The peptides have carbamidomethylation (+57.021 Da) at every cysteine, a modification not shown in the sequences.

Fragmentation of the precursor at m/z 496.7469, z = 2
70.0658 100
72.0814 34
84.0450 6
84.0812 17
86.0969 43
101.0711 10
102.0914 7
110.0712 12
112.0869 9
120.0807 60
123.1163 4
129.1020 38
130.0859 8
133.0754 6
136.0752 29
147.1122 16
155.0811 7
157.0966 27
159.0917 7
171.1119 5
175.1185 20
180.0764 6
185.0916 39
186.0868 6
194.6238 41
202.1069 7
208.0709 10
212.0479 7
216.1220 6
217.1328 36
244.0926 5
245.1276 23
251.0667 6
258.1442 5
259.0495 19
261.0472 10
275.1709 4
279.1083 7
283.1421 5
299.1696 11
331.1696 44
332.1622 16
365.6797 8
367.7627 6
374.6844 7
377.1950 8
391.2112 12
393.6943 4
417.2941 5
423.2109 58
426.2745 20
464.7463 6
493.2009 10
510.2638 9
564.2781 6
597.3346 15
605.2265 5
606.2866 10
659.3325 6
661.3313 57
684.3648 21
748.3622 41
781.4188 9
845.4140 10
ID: FPSPEM(+15.99)IR, secure
Formula: C44H69N11O13S | Calculated mass: 991.4797 Da | Mass error: -0.5 ppm | Matched intensity: 61% | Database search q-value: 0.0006 | Residues whose order the peaks leave open: E5-I7
Assigned peaks: immonium P = 70.0658, immonium E-H2O = 84.0450, immonium L/I = 86.0969, immonium R-NH3 = 112.0869, immonium F = 120.0807, internal-PS-CO = 157.0966, y1 = 175.1185, internal-PS = 185.0916, a2 = 217.1328, b2 = 245.1276, y5-CH4SO++ = 299.1696, y5++ = 331.1696, b3 = 332.1622, y6-H2O++ = 365.6797, y6++ = 374.6844, y7-CH4SO++ = 391.2112, y7++ = 423.2109, prec-CH4SO++ = 464.7463, y4 = 564.2781, y5-CH4SO = 597.3346, y5 = 661.3313, y6-CH4SO = 684.3648, y6 = 748.3622, y7-CH4SO = 781.4188, y7 = 845.4140

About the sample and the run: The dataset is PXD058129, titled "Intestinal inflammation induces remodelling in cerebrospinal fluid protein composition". The sample under study is from Mus musculus. Sample details: material: cerebrospinal fluid; extract: ENRICH-iST bead enrichment. Proteins were cut into peptides with trypsin. The mass spectrometer used for acquisition was Q Exactive.